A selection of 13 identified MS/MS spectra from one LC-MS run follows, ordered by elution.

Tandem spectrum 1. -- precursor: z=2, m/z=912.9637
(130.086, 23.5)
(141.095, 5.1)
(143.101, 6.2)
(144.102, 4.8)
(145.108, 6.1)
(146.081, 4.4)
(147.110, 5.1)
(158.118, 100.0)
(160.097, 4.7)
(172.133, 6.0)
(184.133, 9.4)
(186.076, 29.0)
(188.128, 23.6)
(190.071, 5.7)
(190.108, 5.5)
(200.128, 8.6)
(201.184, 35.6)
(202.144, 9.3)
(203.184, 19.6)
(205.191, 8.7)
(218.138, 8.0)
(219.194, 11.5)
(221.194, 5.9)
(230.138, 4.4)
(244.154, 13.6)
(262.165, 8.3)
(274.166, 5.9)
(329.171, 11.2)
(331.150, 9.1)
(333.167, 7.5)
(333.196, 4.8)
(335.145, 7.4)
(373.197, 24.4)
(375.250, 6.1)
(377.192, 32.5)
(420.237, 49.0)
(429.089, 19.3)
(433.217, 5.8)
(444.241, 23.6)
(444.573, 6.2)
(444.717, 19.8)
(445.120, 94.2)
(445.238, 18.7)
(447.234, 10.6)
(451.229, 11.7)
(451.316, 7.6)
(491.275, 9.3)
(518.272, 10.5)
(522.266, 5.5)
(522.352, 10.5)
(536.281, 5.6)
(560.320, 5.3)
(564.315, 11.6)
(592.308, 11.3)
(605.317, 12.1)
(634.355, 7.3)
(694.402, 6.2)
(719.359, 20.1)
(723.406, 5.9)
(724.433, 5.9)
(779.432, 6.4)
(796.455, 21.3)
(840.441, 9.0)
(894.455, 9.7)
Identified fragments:
mz,ion
420.24,b(1)
451.32,y(1)
491.28,b(2)
522.35,y(2)
605.32,b(3)
694.40,y(4)
719.36,b(4)
Possible identities:
1) (+304.21)-DANNPAEDGDAK(+304.21) (90%)
Bonds covered: 7 of 11
Protein: Non-histone chromosomal protein HMG-17 (Hmgn2, P18437)
Location: 65-76
Neutral mass: 1823.913 Da
Order not fixed by the main ion series: P5-D8, G9-D10

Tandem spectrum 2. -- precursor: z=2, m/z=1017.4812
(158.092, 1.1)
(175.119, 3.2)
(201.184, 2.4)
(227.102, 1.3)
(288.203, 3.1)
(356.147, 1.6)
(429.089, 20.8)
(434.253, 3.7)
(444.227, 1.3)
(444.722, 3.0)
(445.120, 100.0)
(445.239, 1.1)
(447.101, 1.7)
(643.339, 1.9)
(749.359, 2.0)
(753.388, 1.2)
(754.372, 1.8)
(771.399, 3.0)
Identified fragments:
mz,ion
158.09,y(1)-NH3
175.12,y(1)
288.20,y(2)
434.25,b(1)
643.34,y(5)
749.36,b(4)
753.39,y(6)-H2O
754.37,y(6)-NH3
771.40,y(6)
Possible identities:
1) (+304.21)-EEGEAAEAGDQPEELR (90%)
Bonds covered: 6 of 15
Protein: Tyrosine-protein phosphatase non-receptor type 23 (Ptpn23, O88902)
Location: 559-574
Neutral mass: 2032.948 Da
Order not fixed by the main ion series: E2-E4, A5-D10, P12-E14

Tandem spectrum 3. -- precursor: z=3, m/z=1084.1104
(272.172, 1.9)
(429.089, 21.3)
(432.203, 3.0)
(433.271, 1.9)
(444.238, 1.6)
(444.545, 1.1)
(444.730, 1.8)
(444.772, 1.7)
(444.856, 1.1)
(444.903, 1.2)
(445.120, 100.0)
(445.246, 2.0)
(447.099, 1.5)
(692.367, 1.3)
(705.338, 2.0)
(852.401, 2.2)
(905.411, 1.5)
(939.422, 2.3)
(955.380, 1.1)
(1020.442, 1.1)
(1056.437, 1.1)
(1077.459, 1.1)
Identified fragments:
mz,ion
272.17,y(2)
432.20,y(3)
433.27,b(1)
692.37,b(3)
705.34,y(6)
852.40,b(4)
905.41,y(8)
939.42,b(5)
1020.44,y(9)
1077.46,y(10)
Possible identities:
1) (+304.21)-QC(+57.02)VC(+57.02)SPGGSEDSEAM(+15.99)EEGDAESSVC(+57.02)PR (90%)
Bonds covered: 10 of 26
Neutral mass: 3249.309 Da
Order not fixed by the main ion series: C2-V3, P6-E17, A20-E21, S22-V24, P26-R27

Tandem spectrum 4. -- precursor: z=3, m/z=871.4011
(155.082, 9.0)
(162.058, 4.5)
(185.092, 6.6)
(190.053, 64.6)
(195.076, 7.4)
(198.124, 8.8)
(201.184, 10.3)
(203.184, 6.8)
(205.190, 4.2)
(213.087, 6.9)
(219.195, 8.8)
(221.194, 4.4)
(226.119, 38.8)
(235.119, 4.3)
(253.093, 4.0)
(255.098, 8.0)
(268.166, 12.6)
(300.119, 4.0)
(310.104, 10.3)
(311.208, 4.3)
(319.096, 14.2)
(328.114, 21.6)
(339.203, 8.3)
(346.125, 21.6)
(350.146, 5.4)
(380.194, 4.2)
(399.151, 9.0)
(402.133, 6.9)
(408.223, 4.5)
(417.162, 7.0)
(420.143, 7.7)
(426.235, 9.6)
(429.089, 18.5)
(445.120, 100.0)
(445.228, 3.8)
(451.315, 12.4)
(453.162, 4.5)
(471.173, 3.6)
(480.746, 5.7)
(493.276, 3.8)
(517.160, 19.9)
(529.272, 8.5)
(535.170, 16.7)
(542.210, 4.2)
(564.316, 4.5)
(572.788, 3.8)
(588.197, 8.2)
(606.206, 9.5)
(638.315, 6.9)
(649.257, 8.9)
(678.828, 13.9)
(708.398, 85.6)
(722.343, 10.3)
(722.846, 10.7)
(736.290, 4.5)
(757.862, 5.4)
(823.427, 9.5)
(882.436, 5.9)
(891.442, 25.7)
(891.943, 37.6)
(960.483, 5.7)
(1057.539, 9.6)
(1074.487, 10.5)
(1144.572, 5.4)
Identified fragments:
mz,ion
155.08,PG internal
162.06,a(1)
185.09,SP internal
190.05,b(1)
198.12,PQ-CO internal
213.09,PD internal
226.12,PQ internal
235.12,PH internal
253.09,HD internal
255.10,b(2)-CH4SO
268.17,PGL internal
300.12,SPD internal
319.10,b(2)
328.11,ETD-H2O internal
339.20,PGLA internal
346.13,ETD internal
350.15,PHD internal
380.19,PQPG internal
402.13,b(3)-H2O
417.16,ETDA internal
420.14,b(3)
426.24,PGLAS internal
451.32,y(1)
471.17,b(4)-CH4SO
480.75,y(5)++
493.28,PQPGL internal
517.16,b(4)-H2O
529.27,y(6)++
535.17,b(4)
542.21,b(5)-CH4SO
564.32,PQPGLA internal
572.79,y(7)++
588.20,b(5)-H2O
606.21,b(5)
649.26,PDSPHD internal
678.83,y(9)++
708.40,y(3)
722.34,y(10)++
722.85,y(10)++ isotope
757.86,y(11)++
823.43,y(4)
882.44,y(14)-H2O++
891.44,y(14)++
891.94,y(14)++ isotope
960.48,y(5)
1057.54,y(6)
1144.57,y(7)
Possible identities:
1) (+42.01)-M(+15.99)ETDAPQPGLASPDSPHDPC(+57.02)K(+304.21) (99%)
Bonds covered: 15 of 20
Protein: RNA-binding protein Musashi homolog 1 (Msi1, Q8K3P4)
Location: 1-21
Neutral mass: 2611.181 Da
Order not fixed by the main ion series: P6-Q7, P8-L10, P13-D14, P19-C20

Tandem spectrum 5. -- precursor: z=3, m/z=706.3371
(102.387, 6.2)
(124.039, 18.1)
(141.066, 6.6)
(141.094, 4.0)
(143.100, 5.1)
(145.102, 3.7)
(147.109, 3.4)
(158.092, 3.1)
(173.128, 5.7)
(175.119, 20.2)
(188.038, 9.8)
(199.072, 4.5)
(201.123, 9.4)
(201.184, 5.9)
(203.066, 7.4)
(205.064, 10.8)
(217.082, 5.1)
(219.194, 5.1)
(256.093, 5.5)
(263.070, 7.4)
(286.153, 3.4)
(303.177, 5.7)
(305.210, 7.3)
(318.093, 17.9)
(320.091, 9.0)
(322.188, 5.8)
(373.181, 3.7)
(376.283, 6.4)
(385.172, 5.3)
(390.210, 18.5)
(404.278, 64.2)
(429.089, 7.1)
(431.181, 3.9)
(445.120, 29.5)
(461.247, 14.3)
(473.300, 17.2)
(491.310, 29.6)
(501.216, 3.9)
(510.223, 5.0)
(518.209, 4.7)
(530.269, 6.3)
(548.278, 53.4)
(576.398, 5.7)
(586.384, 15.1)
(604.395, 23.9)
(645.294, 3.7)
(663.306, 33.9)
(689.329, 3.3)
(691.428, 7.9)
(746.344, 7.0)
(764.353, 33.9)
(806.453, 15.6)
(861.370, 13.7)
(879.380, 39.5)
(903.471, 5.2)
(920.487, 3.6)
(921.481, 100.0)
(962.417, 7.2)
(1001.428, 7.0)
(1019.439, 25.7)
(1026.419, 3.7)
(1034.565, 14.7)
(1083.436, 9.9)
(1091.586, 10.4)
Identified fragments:
mz,ion
158.09,y(1)-NH3
173.13,SI-CO internal
175.12,y(1)
199.07,DT-H2O internal
201.12,SI internal
203.07,SD internal
205.06,GM(+15.99) internal
217.08,DT internal
263.07,M(+15.99)D internal
286.15,y(2)-NH3
303.18,y(2)
305.21,tag ion
318.09,SDD internal
320.09,GM(+15.99)D internal
373.18,y(3)-NH3
376.28,a(1)
390.21,y(3)
404.28,b(1)
431.18,ISDD internal
461.25,y(4)
473.30,b(2)-H2O
491.31,b(2)
530.27,y(5)-H2O
548.28,y(5)
576.40,a(3)
586.38,b(3)-H2O
604.40,b(3)
645.29,y(6)-H2O
663.31,y(6)
691.43,b(4)
746.34,y(7)-H2O
764.35,y(7)
806.45,b(5)
861.37,y(8)-H2O
879.38,y(8)
903.47,b(6)-H2O
921.48,b(6)
962.42,y(9)-CH4SO
1019.44,y(10)-CH4SO
1026.42,y(9)
1034.57,b(7)
1083.44,y(10)
1091.59,b(8)
Possible identities:
1) (+304.21)-VSISDDIGM(+15.99)DTDSASQR (99%)
Bonds covered: 16 of 16
Protein: Mediator of RNA polymerase II transcription subunit 13 (Med13, F1LXU0)
Location: 480-496
Neutral mass: 2115.989 Da
Order not fixed by the main ion series: none

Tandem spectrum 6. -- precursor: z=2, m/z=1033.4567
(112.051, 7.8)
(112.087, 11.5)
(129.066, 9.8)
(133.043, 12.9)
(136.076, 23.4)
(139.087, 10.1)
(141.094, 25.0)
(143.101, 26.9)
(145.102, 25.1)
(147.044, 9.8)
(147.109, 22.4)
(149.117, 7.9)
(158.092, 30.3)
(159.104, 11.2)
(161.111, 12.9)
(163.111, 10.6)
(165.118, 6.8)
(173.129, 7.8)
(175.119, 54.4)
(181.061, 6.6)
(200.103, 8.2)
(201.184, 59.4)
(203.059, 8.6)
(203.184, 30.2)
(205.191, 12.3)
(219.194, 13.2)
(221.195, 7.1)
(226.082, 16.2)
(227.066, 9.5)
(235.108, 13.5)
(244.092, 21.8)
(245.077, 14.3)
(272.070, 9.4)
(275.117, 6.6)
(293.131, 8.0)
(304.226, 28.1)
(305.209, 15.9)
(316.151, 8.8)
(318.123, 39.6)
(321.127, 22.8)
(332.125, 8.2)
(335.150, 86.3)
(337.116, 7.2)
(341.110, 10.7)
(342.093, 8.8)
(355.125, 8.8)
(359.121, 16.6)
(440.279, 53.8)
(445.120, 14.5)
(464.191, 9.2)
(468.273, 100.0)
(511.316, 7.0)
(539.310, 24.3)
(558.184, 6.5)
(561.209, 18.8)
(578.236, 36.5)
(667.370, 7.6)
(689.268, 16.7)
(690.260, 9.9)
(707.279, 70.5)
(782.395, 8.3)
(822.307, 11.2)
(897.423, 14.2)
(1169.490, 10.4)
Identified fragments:
mz,ion
112.09,immonium R-NH3
133.04,immonium C(cam)
136.08,immonium Y
158.09,y(1)-NH3
175.12,y(1)
200.10,AQ internal
227.07,DE-H2O internal
235.11,FS internal
244.09,QD internal
245.08,DE internal
305.21,tag ion
316.15,SLD internal
318.12,y(2)-NH3
335.15,y(2)
359.12,QDD internal
440.28,a(1)
464.19,y(3)
468.27,b(1)
511.32,a(2)
539.31,b(2)
561.21,y(4)-NH3
578.24,y(4)
667.37,b(3)
689.27,y(5)-H2O
690.26,y(5)-NH3
707.28,y(5)
782.40,b(4)
822.31,y(6)
897.42,b(5)
1169.49,y(9)
Possible identities:
1) (+304.21)-YAQDDFSLDENEC(+57.02)R (99%)
Bonds covered: 11 of 13
Protein: Neuronal migration protein doublecortin (Dcx, Q9ESI7)
Location: 259-272
Neutral mass: 2064.899 Da
Order not fixed by the main ion series: F6-L8

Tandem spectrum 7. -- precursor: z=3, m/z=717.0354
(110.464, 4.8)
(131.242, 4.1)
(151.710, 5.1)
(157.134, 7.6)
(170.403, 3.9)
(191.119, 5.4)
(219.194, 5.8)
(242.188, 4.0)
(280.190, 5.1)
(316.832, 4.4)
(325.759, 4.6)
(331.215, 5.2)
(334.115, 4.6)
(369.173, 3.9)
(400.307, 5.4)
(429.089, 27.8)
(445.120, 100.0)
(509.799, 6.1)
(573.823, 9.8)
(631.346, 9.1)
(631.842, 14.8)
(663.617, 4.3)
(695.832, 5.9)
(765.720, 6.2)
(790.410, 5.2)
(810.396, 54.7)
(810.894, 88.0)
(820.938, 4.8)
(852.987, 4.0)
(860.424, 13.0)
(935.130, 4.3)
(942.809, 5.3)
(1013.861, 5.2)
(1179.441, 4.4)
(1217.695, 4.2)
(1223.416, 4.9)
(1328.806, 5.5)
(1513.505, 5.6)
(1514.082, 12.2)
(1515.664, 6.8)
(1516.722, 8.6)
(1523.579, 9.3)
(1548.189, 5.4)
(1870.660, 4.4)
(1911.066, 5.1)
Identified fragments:
mz,ion
331.22,b(3)++
573.82,b(7)++
631.35,b(8)++
810.40,b(11)++
810.89,b(11)++ isotope
Possible identities:
1) (+304.21)-SRLEQVEDQDDVIALD (90%)
Bonds covered: 4 of 15
Protein: SUMO-activating enzyme subunit 2 (Uba2, B1WC32)
Location: 624-639
Neutral mass: 2148.084 Da
Order not fixed by the main ion series: S1-L3, E4-E7, Q9-D11, V12-D16

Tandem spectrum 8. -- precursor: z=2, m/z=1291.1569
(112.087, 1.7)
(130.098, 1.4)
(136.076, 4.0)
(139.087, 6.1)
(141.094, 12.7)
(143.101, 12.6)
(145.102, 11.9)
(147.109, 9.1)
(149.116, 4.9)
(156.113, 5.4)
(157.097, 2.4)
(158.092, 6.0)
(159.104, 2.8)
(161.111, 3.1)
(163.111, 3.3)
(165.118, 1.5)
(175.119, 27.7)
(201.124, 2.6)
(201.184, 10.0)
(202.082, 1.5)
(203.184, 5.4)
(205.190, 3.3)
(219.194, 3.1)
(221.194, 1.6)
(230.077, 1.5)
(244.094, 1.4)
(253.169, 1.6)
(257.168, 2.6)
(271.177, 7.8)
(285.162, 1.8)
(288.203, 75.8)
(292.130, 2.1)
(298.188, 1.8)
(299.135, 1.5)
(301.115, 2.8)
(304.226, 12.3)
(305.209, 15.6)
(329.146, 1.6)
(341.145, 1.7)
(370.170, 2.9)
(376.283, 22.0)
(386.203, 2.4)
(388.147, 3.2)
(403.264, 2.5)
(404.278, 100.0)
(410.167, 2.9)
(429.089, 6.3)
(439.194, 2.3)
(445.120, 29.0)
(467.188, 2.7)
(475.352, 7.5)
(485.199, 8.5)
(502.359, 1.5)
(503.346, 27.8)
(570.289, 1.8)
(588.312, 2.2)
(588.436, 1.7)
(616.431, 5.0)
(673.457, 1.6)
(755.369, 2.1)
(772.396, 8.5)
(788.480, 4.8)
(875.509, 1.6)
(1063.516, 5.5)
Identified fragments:
mz,ion
112.09,immonium R-NH3
136.08,immonium Y
157.10,GV internal
158.09,y(1)-NH3
175.12,y(1)
201.12,VT internal
202.08,SGG internal
230.08,DGG internal
244.09,GAD internal
271.18,y(2)-NH3
288.20,y(2)
292.13,YQ internal
299.14,PSGG internal
301.12,GGAD internal
305.21,tag ion
329.15,VDGG internal
370.17,QPSG internal
376.28,a(1)
386.20,y(3)-NH3
404.28,b(1)
475.35,a(2)
485.20,PSGGAD internal
503.35,b(2)
570.29,y(6)-H2O
588.31,y(6)
588.44,a(3)
616.43,b(3)
673.46,b(4)
755.37,y(8)-NH3
772.40,y(8)
788.48,b(5)
875.51,b(6)
1063.52,y(10)
Possible identities:
1) (+304.21)-VVLGDSVDGGVTDYQPSGGADIR (99%)
Bonds covered: 11 of 22
Neutral mass: 2580.299 Da
Order not fixed by the main ion series: V7-D13, Y14-Q15, P16-S17, G18-D21

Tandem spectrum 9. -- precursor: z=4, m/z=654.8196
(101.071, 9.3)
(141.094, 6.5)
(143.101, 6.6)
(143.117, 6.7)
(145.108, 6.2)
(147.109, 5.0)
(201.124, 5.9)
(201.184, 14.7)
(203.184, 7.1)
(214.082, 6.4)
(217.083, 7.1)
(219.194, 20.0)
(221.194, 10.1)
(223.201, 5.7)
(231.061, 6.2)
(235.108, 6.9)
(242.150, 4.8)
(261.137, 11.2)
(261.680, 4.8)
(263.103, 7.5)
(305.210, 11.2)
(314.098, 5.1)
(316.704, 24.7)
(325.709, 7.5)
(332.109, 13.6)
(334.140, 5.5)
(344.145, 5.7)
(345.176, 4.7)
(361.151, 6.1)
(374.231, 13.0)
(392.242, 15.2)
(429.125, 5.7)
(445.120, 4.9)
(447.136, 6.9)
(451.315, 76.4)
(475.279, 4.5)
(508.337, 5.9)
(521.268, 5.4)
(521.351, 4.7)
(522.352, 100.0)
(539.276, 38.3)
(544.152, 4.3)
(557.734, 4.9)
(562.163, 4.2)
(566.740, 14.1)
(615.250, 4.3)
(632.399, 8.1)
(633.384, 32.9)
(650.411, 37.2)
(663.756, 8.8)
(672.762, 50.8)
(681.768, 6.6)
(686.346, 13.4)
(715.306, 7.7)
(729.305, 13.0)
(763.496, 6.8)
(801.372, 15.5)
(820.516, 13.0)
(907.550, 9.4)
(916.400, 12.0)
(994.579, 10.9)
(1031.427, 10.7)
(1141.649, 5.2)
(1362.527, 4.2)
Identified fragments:
mz,ion
101.07,immonium Q
217.08,DT internal
231.06,DD internal
235.11,FS internal
242.15,LQ internal
261.68,y(2)++
263.10,FD internal
305.21,tag ion
314.10,DDT-H2O internal
325.71,y(3)++
332.11,DDT internal
344.15,DDI internal
345.18,SSGL internal
392.24,b(1)
447.14,DDDT internal
451.32,y(1)
475.28,b(2)-CH4SO
521.27,b(2)-H2O
522.35,y(2)
539.28,b(2)
632.40,y(3)-H2O
633.38,y(3)-NH3
650.41,y(3)
686.35,b(3)
763.50,y(4)
801.37,b(4)
820.52,y(5)
907.55,y(6)
916.40,b(5)
994.58,y(7)
1031.43,b(6)
1141.65,y(8)
1362.53,b(9)
Possible identities:
1) (+304.21)-SM(+15.99)FDDDTDDIFSSGLQAK(+304.21) (99%)
Bonds covered: 15 of 17
Neutral mass: 2615.249 Da
Order not fixed by the main ion series: T7-D9

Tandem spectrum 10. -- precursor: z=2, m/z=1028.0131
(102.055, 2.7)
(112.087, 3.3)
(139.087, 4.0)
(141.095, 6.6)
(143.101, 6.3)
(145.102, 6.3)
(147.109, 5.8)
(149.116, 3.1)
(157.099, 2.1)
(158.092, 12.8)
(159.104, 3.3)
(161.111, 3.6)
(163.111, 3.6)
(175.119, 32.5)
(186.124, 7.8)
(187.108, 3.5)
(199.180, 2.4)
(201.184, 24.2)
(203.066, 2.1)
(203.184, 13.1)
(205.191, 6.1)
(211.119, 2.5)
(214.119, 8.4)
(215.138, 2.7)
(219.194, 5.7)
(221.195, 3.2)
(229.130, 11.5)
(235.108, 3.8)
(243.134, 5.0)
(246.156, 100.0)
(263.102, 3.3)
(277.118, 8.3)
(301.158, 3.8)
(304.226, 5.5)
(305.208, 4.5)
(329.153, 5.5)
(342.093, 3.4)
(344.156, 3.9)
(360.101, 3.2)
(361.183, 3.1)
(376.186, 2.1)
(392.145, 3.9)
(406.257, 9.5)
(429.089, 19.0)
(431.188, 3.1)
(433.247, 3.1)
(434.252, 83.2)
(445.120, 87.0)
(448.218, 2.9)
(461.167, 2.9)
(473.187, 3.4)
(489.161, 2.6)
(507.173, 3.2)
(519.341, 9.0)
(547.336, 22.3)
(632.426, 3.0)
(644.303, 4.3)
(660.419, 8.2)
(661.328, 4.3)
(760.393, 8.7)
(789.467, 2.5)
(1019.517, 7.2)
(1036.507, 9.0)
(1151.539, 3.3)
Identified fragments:
mz,ion
102.06,immonium E
112.09,immonium R-NH3
158.09,y(1)-NH3
175.12,y(1)
186.12,VN-CO internal
187.11,VS internal
203.07,SD internal
214.12,VN internal
215.14,LE-CO internal
229.13,y(2)-NH3
235.11,DF-CO internal
243.13,LE internal
246.16,y(2)
263.10,DF internal
277.12,FE internal
305.21,tag ion
342.09,EDD-H2O internal
344.16,y(3)-NH3
360.10,EDD internal
361.18,y(3)
376.19,FEV internal
392.15,DFE internal
406.26,a(1)
431.19,y(4)-NH3
434.25,b(1)
448.22,y(4)
473.19,LEDD internal
507.17,EDDF internal
519.34,a(2)
547.34,b(2)
632.43,a(3)
644.30,y(6)-NH3
660.42,b(3)
661.33,y(6)
760.39,y(7)
789.47,b(4)
1019.52,b(6)
1036.51,y(9)
1151.54,y(10)
Possible identities:
1) (+304.21)-ELLEDDFEVNVSDAR (99%)
Bonds covered: 12 of 14
Protein: ESF1 homolog (Esf1, Q76MT4)
Location: 738-752
Neutral mass: 2054.012 Da
Order not fixed by the main ion series: F7-E8, N10-V11

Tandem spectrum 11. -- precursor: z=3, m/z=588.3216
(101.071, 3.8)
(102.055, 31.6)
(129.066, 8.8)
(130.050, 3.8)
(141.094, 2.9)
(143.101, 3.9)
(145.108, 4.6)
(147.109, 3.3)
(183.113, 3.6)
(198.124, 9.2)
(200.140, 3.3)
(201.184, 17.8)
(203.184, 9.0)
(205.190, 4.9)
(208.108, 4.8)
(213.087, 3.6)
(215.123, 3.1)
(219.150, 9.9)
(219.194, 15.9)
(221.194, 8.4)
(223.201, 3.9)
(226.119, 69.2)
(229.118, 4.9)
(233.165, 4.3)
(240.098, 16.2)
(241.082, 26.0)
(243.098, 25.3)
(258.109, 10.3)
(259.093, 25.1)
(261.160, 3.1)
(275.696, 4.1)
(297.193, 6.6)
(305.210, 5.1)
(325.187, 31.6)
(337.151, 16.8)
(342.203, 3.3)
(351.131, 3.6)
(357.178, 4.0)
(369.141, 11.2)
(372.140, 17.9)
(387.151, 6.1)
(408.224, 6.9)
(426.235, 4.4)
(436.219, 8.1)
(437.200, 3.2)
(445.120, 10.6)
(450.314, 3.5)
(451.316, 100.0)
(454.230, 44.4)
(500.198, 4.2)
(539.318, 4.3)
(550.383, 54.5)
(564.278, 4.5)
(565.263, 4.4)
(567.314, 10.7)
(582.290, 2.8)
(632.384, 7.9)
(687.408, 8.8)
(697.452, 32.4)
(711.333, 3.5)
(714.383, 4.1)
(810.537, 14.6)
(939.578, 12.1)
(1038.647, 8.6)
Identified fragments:
mz,ion
101.07,immonium Q
102.06,immonium E
243.10,b(2)
275.70,y(2)++
305.21,tag ion
325.19,PQV internal
342.20,VEL internal
357.18,QVE internal
369.14,EEQ-H2O internal
372.14,b(3)
387.15,EEQ internal
451.32,y(1)
454.23,PQVE internal
500.20,b(4)
550.38,y(2)
567.31,PQVEL internal
632.38,y(8)++
687.41,y(9)-H2O++
697.45,y(3)
714.38,PQVELF internal
810.54,y(4)
939.58,y(5)
1038.65,y(6)
Possible identities:
1) (+42.01)-AEEQPQVELFVK(+304.21) (99%)
Bonds covered: 9 of 11
Protein: Chloride intracellular channel protein 1 (Clic1, Q6MG61)
Location: 2-13
Neutral mass: 1761.943 Da
Order not fixed by the main ion series: A1-E2, P5-Q6

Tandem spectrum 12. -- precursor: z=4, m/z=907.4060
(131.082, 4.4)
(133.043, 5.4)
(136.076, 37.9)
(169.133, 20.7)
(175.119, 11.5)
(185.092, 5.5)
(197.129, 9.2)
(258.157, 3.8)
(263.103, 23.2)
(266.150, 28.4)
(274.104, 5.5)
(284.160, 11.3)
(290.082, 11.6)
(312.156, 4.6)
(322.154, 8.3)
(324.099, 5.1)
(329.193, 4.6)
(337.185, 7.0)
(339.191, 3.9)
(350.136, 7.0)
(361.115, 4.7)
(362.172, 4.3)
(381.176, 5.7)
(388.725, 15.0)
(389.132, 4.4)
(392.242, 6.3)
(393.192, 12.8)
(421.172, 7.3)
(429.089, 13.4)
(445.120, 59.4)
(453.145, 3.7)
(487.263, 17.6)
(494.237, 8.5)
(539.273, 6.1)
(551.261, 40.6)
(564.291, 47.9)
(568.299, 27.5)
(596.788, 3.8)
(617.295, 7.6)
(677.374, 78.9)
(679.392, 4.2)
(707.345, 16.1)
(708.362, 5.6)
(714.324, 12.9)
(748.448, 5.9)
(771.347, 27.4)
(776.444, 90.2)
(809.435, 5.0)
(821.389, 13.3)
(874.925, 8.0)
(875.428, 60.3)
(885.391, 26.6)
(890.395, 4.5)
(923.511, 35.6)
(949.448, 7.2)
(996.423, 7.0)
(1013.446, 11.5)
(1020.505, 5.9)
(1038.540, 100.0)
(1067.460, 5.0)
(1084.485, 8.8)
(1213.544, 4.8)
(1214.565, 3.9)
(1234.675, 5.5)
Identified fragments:
mz,ion
133.04,immonium C(cam)
136.08,immonium Y
169.13,PV-CO internal
175.12,y(1)
197.13,PV internal
258.16,y(2)-CH4SO
263.10,FD internal
266.15,PVS-H2O internal
274.10,SGE internal
284.16,PVS internal
290.08,C(+57.02)E internal
312.16,DPV internal
322.15,y(2)
324.10,YC(+57.02) internal
329.19,y(3)-CH4SO
350.14,FDS internal
361.12,C(+57.02)EA internal
362.17,VFD internal
389.13,DSGE internal
392.24,b(1)
393.19,y(3)
421.17,SAFD internal
453.15,YC(+57.02)E internal
487.26,y(5)-CH4SO
494.24,y(4)
551.26,y(5)
564.29,b(3)
617.30,PVSAFD internal
677.37,b(4)
707.35,y(7)-CH4SO
714.32,y(6)
748.45,a(5)
771.35,y(7)
776.44,b(5)
821.39,y(8)-CH4SO
885.39,y(8)
923.51,b(6)
949.45,y(9)-CH4SO
996.42,y(9)-NH3
1013.45,y(9)
1038.54,b(7)
1067.46,y(10)-NH3
1084.49,y(10)
1234.68,b(9)
Possible identities:
1) (+304.21)-SGDLVFDPVSAFDSGEYYC(+57.02)EAQNGYGTAM(+15.99)R (99%)
Bonds covered: 17 of 29
Neutral mass: 3625.595 Da
Order not fixed by the main ion series: G2-D3, P8-V9, S10-E20

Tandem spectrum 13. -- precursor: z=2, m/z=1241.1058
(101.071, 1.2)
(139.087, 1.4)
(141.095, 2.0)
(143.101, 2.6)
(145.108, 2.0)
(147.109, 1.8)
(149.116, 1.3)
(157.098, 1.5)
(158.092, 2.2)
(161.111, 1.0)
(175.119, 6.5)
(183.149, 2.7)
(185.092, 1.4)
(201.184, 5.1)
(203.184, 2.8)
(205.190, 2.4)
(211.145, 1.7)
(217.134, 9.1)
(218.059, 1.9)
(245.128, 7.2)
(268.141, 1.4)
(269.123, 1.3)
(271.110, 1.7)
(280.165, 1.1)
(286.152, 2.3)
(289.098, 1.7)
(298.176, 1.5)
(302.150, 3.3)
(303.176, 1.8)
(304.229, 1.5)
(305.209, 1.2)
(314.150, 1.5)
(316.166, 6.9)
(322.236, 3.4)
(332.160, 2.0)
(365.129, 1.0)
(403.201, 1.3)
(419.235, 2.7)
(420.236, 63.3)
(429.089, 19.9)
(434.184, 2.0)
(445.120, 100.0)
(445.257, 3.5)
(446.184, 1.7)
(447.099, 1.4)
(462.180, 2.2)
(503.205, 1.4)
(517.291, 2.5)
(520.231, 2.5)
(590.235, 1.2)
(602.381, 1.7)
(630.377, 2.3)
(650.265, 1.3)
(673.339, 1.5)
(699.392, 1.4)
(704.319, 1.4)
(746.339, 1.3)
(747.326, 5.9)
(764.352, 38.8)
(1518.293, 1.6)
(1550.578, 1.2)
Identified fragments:
mz,ion
101.07,immonium Q
158.09,y(1)-NH3
175.12,y(1)
280.17,PLS-H2O internal
286.15,y(2)-NH3
298.18,PLS internal
302.15,PFG internal
303.18,y(2)
305.21,tag ion
314.15,SPF-H2O internal
316.17,PFA internal
332.16,SPF internal
365.13,FGC(+57.02) internal
403.20,SPFA internal
420.24,b(1)
446.18,y(3)-NH3
462.18,PFGC(+57.02) internal
503.21,y(4)-NH3
517.29,b(2)
520.23,y(4)
590.24,PFGC(+57.02)Q internal
602.38,a(3)
630.38,b(3)
650.27,y(5)-NH3
699.39,b(4)-H2O
747.33,y(6)-NH3
764.35,y(6)
Possible identities:
1) (+304.21)-DPLSPFAVGGEDLDPFGC(+57.02)QR (90%)
Bonds covered: 7 of 19
Protein: Proteasome inhibitor PI31 subunit (Psmf1, Q5XIU5)
Location: 186-205
Neutral mass: 2480.197 Da
Order not fixed by the main ion series: S4-D14, P15-F16, G17-C18

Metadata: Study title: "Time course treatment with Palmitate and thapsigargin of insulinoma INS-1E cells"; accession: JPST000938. Sample source (organism): Rattus rattus. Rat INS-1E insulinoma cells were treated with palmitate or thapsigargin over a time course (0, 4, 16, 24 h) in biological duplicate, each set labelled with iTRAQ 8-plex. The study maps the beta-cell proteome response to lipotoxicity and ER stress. Sample details: material: INS-1E insulinoma cells; strain: INS-1E. Cleavage enzyme: trypsin. Run on LTQ Orbitrap Velos, fragmented with HCD.